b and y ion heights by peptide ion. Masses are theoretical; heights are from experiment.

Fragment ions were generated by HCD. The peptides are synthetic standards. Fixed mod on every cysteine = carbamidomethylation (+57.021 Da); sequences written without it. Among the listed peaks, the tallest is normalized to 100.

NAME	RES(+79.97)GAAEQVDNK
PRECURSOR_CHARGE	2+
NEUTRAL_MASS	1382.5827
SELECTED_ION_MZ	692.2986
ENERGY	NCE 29
ProductMz	Relative	assignment
147.113	19	y1
261.156	100	y2
286.151	21	b2
376.183	41	y3
391.147	4	b7^2+
453.149	9	b3
455.177	5	b8^2+
475.251	14	y4
581.208	16	b5
603.310	18	y5
732.352	9	y6
781.288	32	b7
803.389	10	y7
874.427	3	y8
909.346	34	b8
931.448	34	y9
1008.415	43	b9
1098.446	9	y10
1123.442	63	b10
1237.484	13	b11
$$$$

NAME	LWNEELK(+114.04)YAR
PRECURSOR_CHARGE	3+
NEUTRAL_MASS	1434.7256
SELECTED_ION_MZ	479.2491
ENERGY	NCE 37
ProductMz	Relative	assignment
175.119	36	y1
246.156	31	y2
300.171	16	b2
326.182	2	y4^2+
382.724	4	y5^2+
409.219	100	y3
414.214	4	b3
511.767	5	y7^2+
543.256	3	b4
651.357	44	y4
672.299	2	b5
764.441	30	y5
893.484	29	y6
1022.527	22	y7
1136.569	12	y8
$$$$

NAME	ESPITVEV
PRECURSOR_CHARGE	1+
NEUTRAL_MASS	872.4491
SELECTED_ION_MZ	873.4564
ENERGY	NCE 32
ProductMz	Relative	assignment
217.082	49	b2
247.129	39	y2
314.135	100	b3
346.197	7	y3
427.219	29	b4
447.245	16	y4
528.266	34	b5
627.335	13	b6
657.382	70	y6
756.377	6	b7
$$$$

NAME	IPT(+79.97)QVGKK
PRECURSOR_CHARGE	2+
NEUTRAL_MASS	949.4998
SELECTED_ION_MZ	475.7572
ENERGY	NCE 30
ProductMz	Relative	assignment
147.113	13	y1
211.144	9	b2
275.208	2	y2
332.229	8	y3
392.158	4	b3
419.215	100	y7^2+
431.298	6	y4
520.217	2	b4
559.356	8	y5
619.285	4	b5
676.307	2	b6
804.402	4	b7
837.423	25	y7
$$$$

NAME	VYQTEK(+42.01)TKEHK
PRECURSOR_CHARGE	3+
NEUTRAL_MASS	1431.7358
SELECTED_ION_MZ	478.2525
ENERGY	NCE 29
ProductMz	Relative	assignment
147.113	16	y1
263.139	24	b2
284.172	20	y2
391.198	2	b3
406.735	7	y6^2+
413.214	6	y3
471.256	8	y7^2+
521.780	65	y8^2+
541.309	7	y4
585.809	72	y9^2+
642.357	14	y5
667.341	100	y10^2+
812.462	11	y6
941.505	12	y7
1042.553	26	y8
$$$$

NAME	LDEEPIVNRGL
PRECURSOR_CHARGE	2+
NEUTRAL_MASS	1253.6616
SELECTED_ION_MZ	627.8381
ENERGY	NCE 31
ProductMz	Relative	assignment
229.118	22	b2
345.224	1	y3
358.161	16	b3
384.740	18	y7^2+
459.267	11	y4
487.203	5	b4
558.336	17	y5
584.256	1	b5
671.420	9	y6
768.473	100	y7
897.515	12	y8
1026.558	10	y9
1141.585	8	y10
$$$$

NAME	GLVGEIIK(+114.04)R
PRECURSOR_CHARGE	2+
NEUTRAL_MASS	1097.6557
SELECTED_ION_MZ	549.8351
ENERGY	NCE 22
ProductMz	Relative	assignment
171.113	20	b2
175.119	13	y1
270.181	27	b3
327.203	8	b4
386.737	1	y5^2+
415.248	9	y6^2+
417.257	19	y2
456.245	14	b5
464.782	90	y7^2+
521.324	7	y8^2+
530.341	37	y3
569.329	16	b6
643.425	34	y4
682.413	7	b7
772.468	17	y5
829.489	100	y6
924.551	10	b8
928.557	17	y7
$$$$

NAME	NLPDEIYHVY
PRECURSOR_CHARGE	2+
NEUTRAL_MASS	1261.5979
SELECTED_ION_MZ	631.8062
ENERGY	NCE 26
ProductMz	Relative	assignment
182.081	1	y1
228.134	22	b2
281.150	2	y2
325.187	2	b3
418.208	6	y3
518.243	100	y8^2+
574.785	4	y9^2+
581.272	6	y4
694.356	2	y5
823.398	4	y6
938.425	6	y7
1035.478	80	y8
$$$$